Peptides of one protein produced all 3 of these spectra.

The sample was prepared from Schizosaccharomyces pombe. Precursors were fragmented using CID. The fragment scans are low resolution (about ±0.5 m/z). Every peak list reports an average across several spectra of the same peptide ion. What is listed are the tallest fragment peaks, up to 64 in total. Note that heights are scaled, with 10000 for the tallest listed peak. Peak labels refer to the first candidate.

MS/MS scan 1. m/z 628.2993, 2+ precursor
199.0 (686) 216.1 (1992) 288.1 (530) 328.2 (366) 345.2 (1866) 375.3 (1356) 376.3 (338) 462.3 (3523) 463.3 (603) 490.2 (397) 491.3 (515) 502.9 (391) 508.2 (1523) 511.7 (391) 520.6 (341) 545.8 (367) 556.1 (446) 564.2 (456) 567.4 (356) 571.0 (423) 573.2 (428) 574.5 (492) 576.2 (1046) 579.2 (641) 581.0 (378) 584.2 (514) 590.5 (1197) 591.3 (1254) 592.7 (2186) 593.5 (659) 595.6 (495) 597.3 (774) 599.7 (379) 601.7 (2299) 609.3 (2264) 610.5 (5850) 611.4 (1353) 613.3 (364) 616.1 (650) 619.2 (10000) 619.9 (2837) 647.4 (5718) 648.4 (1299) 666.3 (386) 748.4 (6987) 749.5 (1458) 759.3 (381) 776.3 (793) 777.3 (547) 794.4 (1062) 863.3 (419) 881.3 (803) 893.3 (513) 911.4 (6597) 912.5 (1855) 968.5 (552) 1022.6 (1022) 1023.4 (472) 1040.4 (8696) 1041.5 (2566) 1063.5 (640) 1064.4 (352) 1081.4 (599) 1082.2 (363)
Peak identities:
y2	288.1
y3	375.3
y4	462.3
y5	590.5
y6	647.4
y7	748.4
y8	911.4
y9	1040.4
b2	216.1
b3	345.2
b4	508.2
b5	609.3
b6	666.3
b7	794.4
b8	881.3
b9	968.5
b10	1081.4
y9-18	1022.6
b3-17	328.2
b4-18	490.2
b4-17	491.3
b5-18	591.3
b7-18	776.3
b8-18	863.3
b10-18	1063.5
prec-18^2	619.2
y3 M+1	376.3
y4 M+1	463.3
y6 M+1	648.4
y7 M+1	749.5
y8 M+1	912.5
y9-18 M+1	1023.4
y9 M+1	1041.5
Leading candidate: SQEYTGQSSIR
Posterior probability: 0.99

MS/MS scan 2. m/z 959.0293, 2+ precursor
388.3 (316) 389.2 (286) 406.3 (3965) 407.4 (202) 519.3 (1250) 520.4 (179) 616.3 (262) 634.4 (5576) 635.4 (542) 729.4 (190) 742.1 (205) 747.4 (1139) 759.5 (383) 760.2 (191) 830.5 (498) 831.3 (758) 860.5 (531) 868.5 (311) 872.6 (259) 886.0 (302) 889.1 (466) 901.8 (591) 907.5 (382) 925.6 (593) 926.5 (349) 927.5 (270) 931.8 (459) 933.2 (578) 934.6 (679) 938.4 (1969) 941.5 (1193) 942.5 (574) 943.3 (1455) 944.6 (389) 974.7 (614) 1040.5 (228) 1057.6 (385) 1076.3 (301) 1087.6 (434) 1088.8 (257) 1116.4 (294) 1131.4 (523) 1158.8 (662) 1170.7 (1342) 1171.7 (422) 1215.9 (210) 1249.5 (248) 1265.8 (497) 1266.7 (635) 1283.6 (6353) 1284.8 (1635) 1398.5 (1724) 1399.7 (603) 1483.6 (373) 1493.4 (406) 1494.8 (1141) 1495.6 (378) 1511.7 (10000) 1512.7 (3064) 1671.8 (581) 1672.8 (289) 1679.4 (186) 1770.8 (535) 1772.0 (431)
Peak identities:
y3	406.3
y4	519.3
y5	634.4
y6	747.4
y7	860.5
y8	974.7
y9	1087.6
y10	1158.8
b7	759.5
b8	830.5
b9	943.3
b10	1057.6
b11	1170.7
b12	1283.6
b13	1398.5
b14	1511.7
b15	1671.8
b16	1770.8
y3-18	388.3
y5-18	616.3
y6-18	729.4
b9-18	925.6
b10-17	1040.5
b12-18	1265.8
b12-17	1266.7
b14-17	1494.8
y3 M+1	407.4
y4 M+1	520.4
y5 M+1	635.4
b11 M+1	1171.7
b13 M+1	1399.7
b14 M+1	1512.7
b15 M+1	1672.8
b16 M+1	1772.0
Leading candidate: NPTVAYLALNLLDIC(+57.02)VK
Posterior probability: 0.99

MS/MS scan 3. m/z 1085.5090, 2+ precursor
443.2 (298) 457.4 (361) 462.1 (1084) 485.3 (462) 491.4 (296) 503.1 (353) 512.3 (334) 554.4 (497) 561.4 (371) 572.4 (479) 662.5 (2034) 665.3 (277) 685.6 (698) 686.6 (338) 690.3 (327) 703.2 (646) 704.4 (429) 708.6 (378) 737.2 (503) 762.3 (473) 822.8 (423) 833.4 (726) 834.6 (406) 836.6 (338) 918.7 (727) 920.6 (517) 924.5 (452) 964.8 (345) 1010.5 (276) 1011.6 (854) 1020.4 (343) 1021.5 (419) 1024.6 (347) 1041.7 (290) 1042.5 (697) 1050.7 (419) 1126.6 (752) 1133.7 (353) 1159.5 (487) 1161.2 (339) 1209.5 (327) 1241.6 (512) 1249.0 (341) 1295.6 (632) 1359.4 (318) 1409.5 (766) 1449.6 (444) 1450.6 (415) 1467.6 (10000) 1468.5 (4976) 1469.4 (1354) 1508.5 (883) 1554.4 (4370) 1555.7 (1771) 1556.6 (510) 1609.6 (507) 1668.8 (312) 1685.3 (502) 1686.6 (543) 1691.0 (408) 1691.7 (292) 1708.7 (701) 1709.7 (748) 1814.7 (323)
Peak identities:
y4	462.1
y5	561.4
y6	662.5
y8	924.5
y9	1011.6
y10	1126.6
y11	1241.6
y13	1467.6
y14	1554.4
y16	1814.7
b4	485.3
b6	703.2
b10	1159.5
b12	1409.5
b13	1508.5
b14	1609.6
b15	1708.7
y13-18	1449.6
y15-17	1668.8
y13 M+1	1468.5
b15 M+1	1709.7
Leading candidate: ILEEMSPEDDSYVTVSDLK
Posterior probability: 0.99

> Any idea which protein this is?
Probable ADP-ribosylation factor-binding protein C25H2.16c (SPBC25H2.16c, P87157).

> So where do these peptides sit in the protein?
NPTVAYLALNLLDICVK (58-74), ILEEMSPEDDSYVTVSDLK (272-290), SQEYTGQSSIR (521-531).

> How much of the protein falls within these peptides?
47 out of 533 residues (9%).